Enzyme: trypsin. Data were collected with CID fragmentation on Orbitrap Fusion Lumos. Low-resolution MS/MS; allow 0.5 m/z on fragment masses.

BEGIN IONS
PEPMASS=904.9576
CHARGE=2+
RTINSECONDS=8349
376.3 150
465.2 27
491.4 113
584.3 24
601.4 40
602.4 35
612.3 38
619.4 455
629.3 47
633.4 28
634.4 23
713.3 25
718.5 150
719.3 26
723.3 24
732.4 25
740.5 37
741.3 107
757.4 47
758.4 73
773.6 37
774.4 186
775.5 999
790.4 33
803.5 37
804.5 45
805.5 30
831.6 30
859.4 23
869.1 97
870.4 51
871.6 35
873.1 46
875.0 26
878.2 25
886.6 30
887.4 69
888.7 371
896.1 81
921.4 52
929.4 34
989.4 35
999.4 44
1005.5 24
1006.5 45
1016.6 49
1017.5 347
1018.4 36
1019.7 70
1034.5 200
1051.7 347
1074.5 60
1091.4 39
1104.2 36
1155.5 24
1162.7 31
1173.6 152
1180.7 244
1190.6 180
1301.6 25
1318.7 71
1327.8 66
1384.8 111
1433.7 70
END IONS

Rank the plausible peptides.
FNYGFEYLGVQDK(tmt)
ID confidence: 99%
Close rivals: -

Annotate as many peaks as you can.
376.3: y1, 465.2: b4-NH3, 491.4: y2, 612.3: b5-NH3, 619.4: y3, 629.3: b5, 718.5: y4, 719.3: y4 M+1, 740.5: b6-H2O, 741.3: b6-NH3, 758.4: b6, 774.4: y11²⁺, 775.5: y5, 831.6: y12²⁺, 888.7: y6, 896.1: parent-H2O²⁺, 921.4: b7, 1016.6: b8-H2O, 1017.5: b8-NH3, 1018.4: b8-NH3 M+1, 1034.5: b8, 1051.7: y7, 1074.5: b9-NH3, 1091.4: b9, 1173.6: b10-NH3, 1180.7: y8, 1190.6: b10, 1301.6: b11-NH3, 1318.7: b11, 1327.8: y9, 1384.8: y10, 1433.7: b12

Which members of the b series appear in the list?
b5, b6, b7, b8, b9, b10, b11 and b12.

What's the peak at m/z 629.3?
At m/z 629.3 the ion is b5, which denotes the first 5 residues (FNYGF), charge 1+.

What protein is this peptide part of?
Cytoplasmic dynein 1 heavy chain 1 (DYNC1H1, Q14204), residues 1866 to 1878.